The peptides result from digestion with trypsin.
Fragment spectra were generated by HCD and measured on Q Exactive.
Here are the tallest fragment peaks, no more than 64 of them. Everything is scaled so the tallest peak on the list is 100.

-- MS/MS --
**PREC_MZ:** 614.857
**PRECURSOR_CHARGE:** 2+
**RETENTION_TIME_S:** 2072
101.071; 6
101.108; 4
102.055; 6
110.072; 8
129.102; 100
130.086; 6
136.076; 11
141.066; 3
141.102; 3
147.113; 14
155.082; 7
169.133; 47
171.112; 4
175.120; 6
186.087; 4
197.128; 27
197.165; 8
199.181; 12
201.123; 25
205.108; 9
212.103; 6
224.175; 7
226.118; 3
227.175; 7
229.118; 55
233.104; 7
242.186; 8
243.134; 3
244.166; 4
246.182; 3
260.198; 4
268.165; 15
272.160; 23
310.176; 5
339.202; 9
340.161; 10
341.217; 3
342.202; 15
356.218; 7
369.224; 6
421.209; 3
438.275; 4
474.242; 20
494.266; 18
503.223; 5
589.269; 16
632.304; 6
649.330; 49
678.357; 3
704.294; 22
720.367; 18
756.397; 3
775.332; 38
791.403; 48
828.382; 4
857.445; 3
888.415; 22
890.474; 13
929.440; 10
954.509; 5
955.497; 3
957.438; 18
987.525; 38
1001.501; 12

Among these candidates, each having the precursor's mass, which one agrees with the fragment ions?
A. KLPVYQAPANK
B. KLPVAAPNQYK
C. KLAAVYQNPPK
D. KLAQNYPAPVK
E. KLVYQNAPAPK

Selected: B, KLPVAAPNQYK. Counting the matched b and y ions gives 6 for A, 9 for B, 6 for C, 5 for D and 5 for E.

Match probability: 0.99
Annotated peaks: 101.071 is immonium Q, 101.108 is a1, 129.102 is y1-18, 130.086 is y1-17, 136.076 is immonium Y, 147.113 is y1, 224.175 is b2-18, 242.186 is b2, 268.165 is int(PVA), 310.176 is y2, 339.202 is int(PVAA), 340.161 is int(PNQ), 421.209 is y3-17, 494.266 is y9^2, 503.223 is int(PNQY), 632.304 is y5-17, 649.330 is y5, 720.367 is y6, 791.403 is y7, 890.474 is y8, 987.525 is y9